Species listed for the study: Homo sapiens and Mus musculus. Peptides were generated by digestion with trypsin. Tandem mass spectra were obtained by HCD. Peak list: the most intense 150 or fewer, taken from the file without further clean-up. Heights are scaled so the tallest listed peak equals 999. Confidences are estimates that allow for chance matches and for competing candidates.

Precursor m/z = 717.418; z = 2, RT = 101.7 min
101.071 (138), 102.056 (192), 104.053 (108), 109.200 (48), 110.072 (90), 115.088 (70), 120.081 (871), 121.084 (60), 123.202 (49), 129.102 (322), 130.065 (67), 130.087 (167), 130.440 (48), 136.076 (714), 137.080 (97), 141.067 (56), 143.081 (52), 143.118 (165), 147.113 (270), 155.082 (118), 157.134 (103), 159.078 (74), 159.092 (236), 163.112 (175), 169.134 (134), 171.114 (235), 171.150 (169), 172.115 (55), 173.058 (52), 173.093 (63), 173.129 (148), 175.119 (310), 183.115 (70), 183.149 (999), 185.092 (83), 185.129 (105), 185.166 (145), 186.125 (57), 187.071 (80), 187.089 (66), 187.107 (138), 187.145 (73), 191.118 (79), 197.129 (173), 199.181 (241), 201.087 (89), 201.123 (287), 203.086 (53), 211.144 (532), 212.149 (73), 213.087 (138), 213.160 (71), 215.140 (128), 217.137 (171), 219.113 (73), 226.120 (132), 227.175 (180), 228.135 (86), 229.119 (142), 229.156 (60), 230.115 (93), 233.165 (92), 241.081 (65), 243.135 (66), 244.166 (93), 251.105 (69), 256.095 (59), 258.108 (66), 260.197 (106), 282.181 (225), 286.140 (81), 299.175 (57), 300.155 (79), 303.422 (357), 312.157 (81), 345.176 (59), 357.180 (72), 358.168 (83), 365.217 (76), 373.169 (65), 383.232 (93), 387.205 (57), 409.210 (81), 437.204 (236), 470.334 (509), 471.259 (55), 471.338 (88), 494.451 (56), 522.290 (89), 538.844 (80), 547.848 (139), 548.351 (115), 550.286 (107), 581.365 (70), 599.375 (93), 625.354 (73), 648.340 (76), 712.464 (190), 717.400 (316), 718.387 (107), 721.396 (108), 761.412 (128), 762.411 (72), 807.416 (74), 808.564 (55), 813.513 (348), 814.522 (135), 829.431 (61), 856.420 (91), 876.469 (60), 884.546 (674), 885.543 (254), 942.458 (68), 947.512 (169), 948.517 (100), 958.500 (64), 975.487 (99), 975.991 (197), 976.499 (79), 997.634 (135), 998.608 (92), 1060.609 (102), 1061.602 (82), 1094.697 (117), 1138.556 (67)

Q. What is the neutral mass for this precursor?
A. Mass (neutral) 1432.821 Da, computed as (m/z − 1.00728) × 2.

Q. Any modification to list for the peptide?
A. Yes, report cyclisation to pyroglutamate on the N-terminus.

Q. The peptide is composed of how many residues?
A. 13 residues in total.

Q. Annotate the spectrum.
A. {"147.113": "y1", "260.197": "y2", "470.334": "y4", "599.375": "y5", "712.464": "y6", "813.513": "y7", "884.546": "y8", "997.634": "y9", "1094.697": "y10", "547.848": "y10++", "241.081": "b2", "437.204": "b4", "550.286": "b5", "129.102": "y1-H2O", "130.087": "y1-NH3", "581.365": "y5-H2O", "538.844": "y10-H2O++", "213.087": "a2", "312.157": "a3", "409.210": "a4", "522.290": "a5", "282.181": "PLA internal", "383.232": "PLAT internal", "625.354": "PLATLE internal", "101.071": "immonium Q", "102.056": "immonium E", "471.338": "y4 iso1", "548.351": "y10++ iso1", "814.522": "y7 iso1", "885.543": "y8 iso1"}

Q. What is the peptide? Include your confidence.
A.
1. [-17.0265]-QEVPLATLEPLLK	firm

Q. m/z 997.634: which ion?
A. It is y9 at m/z 997.634: the last 9 residues (LATLEPLLK), charge 1+.

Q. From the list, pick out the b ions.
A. b2, b4 and b5.

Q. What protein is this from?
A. Neuroserpin (Serpini1, O35684, Mus musculus), residues 260 to 272.